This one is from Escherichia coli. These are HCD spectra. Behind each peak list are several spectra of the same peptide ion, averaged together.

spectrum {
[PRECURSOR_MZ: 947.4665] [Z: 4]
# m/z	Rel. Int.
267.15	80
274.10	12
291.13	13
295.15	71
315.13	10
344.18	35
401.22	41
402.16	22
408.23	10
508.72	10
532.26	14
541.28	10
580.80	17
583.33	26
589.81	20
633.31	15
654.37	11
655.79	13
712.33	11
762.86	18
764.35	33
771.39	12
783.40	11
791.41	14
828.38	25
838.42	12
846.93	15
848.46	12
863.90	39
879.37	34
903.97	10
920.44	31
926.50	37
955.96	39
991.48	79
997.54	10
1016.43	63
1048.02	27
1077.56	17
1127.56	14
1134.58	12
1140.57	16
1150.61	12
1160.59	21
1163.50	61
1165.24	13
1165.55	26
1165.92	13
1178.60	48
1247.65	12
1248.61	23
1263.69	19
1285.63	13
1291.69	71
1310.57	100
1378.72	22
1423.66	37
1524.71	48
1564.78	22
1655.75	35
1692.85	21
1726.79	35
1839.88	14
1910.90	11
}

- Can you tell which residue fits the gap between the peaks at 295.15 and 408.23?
  That is a gap of 113.08, so it matches leucine or isoleucine (L/I) (residue mass 113.08).

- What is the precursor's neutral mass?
  The m/z less the proton mass (1.00728), all multiplied by 4, is 3785.837 Da.

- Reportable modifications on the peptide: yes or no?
  No.

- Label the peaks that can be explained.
  401.22 = y3 +PER, 532.26 = y4 +M, 633.31 = y5 +T, 764.35 = y6 +M, 879.37 = y7 +D, 1016.43 = y8 +H, 508.72 = y8++, 1163.50 = y9 +F, 1310.57 = y10 +F, 655.79 = y10++, 1423.66 = y11 +I, 712.33 = y11++, 1524.71 = y12 +T, 762.86 = y12++, 1655.75 = y13 +M, 828.38 = y13++, 1726.79 = y14 +A, 863.90 = y14++, 1839.88 = y15 +L, 920.44 = y15++, 1910.90 = y16 +A, 955.96 = y16++, 991.48 = y17++ +A, 1048.02 = y18++ +I, 1140.57 = y20++ +GQ, 295.15 = b2 +FF, 408.23 = b3 +I, 1077.56 = b9, 1178.60 = b10 +T, 589.81 = b10++, 1291.69 = b11 +I, 1378.72 = b12 +S, 1564.78 = b14 +EG, 1692.85 = b15 +Q, 846.93 = b15++, 1160.59 = b10-H2O, 580.80 = b10-H2O++, 267.15 = a2, 1150.61 = a10, 1263.69 = a11, 274.10 = int(SEG), 315.13 = int(EGQ), 402.16 = int(SEGQ)

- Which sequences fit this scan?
  FFINGIRDNTISEGQIAALAMTIFFHDMTMPER
Posterior probability: 0.99
Next best: none

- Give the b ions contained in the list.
  b2, b3, b9, b10, b11, b12, b14 and b15.